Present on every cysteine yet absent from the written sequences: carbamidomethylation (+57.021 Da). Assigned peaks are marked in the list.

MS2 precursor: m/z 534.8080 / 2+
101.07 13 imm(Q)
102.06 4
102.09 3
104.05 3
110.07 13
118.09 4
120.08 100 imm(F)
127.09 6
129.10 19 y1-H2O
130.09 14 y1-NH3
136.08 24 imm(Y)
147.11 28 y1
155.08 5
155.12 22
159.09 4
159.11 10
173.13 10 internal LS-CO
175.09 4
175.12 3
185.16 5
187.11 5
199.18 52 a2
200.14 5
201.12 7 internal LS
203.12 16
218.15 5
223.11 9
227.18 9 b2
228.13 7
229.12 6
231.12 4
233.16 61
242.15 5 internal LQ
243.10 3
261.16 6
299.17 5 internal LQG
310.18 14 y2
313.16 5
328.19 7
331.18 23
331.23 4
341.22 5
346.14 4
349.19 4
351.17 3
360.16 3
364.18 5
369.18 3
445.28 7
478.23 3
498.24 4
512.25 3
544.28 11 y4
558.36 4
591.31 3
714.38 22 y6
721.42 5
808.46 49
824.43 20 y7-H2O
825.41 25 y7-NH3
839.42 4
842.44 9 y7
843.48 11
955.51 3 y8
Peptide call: LLQGLSFYK (high)
Molecular formula: C52H81N11O13 | Calculated mass: 1067.6015 Da | Intensity explained: 52% | Backbone bonds with an ion: 6 of 8 | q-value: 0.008 | From protein: Nucleoporin NUP188 (nup188, E7EXJ6) | Species: Danio rerio
Likely interfering peptide: FISYLNLAK [z=2] - y2 218.15, b2 261.16, y3 331.23, y4 445.28, y6 721.42, y7 808.46

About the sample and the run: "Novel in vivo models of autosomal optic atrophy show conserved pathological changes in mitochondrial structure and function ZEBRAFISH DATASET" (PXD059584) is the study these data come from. The sample was prepared from Danio rerio. Conditions of this sample: material: larval heads. Proteolytic enzyme: trypsin. The mass spectrometer was Q Exactive. Peaks come from MaxQuant's processed lists, in which most multiply charged fragments are given as 1+.